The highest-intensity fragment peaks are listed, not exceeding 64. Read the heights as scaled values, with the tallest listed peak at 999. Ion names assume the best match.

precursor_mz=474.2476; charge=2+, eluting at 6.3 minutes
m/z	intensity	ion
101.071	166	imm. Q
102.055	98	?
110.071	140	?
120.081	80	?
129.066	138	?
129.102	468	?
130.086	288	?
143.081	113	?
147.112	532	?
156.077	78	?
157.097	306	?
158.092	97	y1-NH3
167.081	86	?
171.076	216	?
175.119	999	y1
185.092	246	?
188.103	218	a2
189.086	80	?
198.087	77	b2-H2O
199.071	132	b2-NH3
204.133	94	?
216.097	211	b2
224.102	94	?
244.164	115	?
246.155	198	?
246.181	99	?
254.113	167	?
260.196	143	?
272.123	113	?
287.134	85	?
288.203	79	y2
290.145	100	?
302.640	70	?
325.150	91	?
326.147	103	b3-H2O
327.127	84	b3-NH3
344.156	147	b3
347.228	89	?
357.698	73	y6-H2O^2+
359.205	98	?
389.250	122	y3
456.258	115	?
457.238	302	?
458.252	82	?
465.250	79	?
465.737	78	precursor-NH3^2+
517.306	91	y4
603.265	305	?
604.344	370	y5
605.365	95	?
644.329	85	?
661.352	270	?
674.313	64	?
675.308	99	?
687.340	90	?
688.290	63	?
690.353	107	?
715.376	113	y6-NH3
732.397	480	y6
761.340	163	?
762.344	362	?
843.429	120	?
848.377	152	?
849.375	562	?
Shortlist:
1. NTQSQTIR [firm]
Chemical formula: C37H66N14O15; Error: -2.7 ppm; Bonds covered: 6 of 7; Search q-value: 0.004; Observed mass: 946.481 Da; Order not fixed by the main ion series: N1-T2

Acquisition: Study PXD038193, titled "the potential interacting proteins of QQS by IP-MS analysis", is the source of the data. The sample was obtained from Arabidopsis thaliana. Conditions of this sample: material: anthers; time: flower stage 12-15; genotype: QQS overexpression (35S:QQS-Flag); extract: anti-FLAG immunoprecipitation. The proteins underwent trypsin digestion. MS/MS on LTQ, fragmentation by HCD.